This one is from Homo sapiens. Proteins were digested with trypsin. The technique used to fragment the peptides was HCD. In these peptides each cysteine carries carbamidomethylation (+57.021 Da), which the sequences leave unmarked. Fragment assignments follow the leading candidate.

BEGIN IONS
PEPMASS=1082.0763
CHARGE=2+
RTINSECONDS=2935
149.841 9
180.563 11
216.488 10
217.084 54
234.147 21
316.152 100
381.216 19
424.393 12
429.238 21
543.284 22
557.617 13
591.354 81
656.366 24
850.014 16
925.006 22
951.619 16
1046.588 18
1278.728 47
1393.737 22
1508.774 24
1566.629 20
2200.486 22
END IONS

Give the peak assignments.
217.08 is b2; 234.15 is y2; 316.15 is b3; 381.22 is y3; 429.24 is b4; 543.28 is b5; 591.35 is y5; 656.37 is b6; 1278.73 is y11

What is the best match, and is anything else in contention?
SEVLNIDNPDLAKYPLFSK (near certain)

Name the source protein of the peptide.
tRNA wybutosine-synthesizing protein 5 (TYW5, A2RUC4), residues 195 to 213.

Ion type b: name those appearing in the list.
b2, b3, b4, b5 and b6.

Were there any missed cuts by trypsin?
1: after K13.